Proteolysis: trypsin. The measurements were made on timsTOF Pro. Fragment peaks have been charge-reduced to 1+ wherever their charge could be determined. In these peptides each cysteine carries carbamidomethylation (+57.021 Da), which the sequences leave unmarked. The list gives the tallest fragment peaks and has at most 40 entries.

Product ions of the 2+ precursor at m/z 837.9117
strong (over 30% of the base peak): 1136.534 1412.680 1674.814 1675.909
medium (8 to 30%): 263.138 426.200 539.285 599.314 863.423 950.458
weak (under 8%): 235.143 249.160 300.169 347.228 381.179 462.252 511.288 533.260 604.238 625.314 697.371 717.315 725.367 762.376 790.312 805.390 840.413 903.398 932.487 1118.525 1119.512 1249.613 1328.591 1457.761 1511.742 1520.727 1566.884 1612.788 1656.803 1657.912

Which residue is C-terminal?
Residue: lysine (K).

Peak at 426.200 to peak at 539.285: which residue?
The peaks are 113.085 apart, matching leucine or isoleucine (L/I) with residue mass 113.084.

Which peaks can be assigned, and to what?
1674.814 = prec | 1136.534 = y9 | 1412.680 = y11 | 950.458 = y8 | 426.200 = b3 | 539.285 = b4 | 599.314 = y5 | 863.423 = y7 | 263.138 = b2 | 235.143 = a2 | 1249.613 = y10 | 511.288 = a4 | 762.376 = y6 | 725.367 = b5 | 1511.742 = y12 | 697.371 = a5 | 1119.512 = y9-NH3 | 625.314 = y10 2+ | 462.252 = y4 | 347.228 = y3 | 1118.525 = y9-H2O | 1328.591 = b10 | 300.169 = int. IW

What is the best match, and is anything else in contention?
YVYIWSTYHDLSK (99%)

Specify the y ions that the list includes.
y3, y4, y5, y6, y7, y8, y9, y10, y11 and y12.

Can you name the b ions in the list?
b2, b3, b4, b5 and b10.